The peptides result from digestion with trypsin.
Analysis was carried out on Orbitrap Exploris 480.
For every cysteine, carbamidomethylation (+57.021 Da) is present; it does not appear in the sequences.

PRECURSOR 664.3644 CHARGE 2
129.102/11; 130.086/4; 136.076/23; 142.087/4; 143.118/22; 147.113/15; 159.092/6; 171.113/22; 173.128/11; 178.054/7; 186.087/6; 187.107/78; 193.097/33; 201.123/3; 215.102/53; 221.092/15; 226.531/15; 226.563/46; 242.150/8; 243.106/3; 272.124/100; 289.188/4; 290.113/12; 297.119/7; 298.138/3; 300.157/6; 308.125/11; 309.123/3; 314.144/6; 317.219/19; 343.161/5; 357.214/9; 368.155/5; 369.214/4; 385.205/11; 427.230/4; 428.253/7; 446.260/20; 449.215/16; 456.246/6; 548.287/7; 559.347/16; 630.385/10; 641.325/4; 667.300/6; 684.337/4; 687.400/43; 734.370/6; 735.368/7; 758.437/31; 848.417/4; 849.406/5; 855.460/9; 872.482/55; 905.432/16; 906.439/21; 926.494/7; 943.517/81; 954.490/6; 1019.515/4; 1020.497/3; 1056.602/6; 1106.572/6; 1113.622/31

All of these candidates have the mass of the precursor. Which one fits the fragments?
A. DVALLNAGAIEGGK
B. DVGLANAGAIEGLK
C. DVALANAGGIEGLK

The answer is B. Count of matched b and y ions: 3 for A, 16 for B and 6 for C.

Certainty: 99%
Ion assignments: 129.10 y_1-H2O, 130.09 y_1-NH3, 143.12 int. GL-CO, 147.11 y_1, 171.11 int. GL, 186.09 int. AN, 187.11 a_2, 215.10 b_2, 242.15 int. GLA, 272.12 b_3, 300.16 int. IEG, 314.14 int. ANAG, 317.22 y_3, 357.21 a_4, 385.21 b_4, 428.25 y_4-H2O, 446.26 y_4, 456.25 b_5, 559.35 y_5, 630.39 y_6, 641.33 b_7, 687.40 y_7, 758.44 y_8, 855.46 y_9-NH3, 872.48 y_9, 926.49 y_10-NH3, 943.52 y_10, 1056.60 y_11, 1113.62 y_12
Probable second peptide in the scan: GYSLGNWVCAAK (2+, m/z 663.32): 221.09 b_2, 289.19 y_3, 308.13 b_3, 449.22 y_4, 548.29 y_5, 905.43 y_8